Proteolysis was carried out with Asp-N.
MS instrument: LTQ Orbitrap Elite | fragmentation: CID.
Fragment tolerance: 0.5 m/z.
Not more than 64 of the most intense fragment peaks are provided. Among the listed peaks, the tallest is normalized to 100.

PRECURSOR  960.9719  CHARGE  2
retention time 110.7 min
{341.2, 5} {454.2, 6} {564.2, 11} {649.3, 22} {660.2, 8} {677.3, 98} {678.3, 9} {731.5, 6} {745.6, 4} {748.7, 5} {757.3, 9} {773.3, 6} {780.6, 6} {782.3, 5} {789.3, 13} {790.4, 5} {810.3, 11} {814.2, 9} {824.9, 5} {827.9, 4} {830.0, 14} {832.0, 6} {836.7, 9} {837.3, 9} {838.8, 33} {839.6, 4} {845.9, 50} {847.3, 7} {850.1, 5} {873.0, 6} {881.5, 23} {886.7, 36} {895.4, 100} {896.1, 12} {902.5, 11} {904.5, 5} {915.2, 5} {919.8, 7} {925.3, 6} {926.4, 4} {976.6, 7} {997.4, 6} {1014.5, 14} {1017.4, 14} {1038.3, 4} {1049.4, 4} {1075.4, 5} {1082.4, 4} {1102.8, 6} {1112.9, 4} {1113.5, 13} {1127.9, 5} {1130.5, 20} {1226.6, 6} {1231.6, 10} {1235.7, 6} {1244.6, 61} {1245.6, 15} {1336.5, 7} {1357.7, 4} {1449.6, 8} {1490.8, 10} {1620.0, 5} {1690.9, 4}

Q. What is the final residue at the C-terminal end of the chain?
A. Leucine or isoleucine, i.e. L/I.

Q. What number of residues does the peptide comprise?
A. It contains 16 residues.

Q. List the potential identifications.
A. DREYIPNELTC[+57.0215]VEAVL [99%]

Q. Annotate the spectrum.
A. y8 (904.5); y11 (1244.6); y12 (1357.7); b4 (564.2); b5 (677.3); b8 (1017.4); b9 (1130.5); b10 (1231.6); b12 (1490.8); b13++ (810.3); b14 (1690.9); b14++ (845.9); b15++ (895.4); y7-H2O (773.3); y11-H2O (1226.6); b5-NH3 (660.2); b6-NH3 (757.3); b9-NH3 (1113.5); a5 (649.3); b5 13C (678.3); y11 13C (1245.6)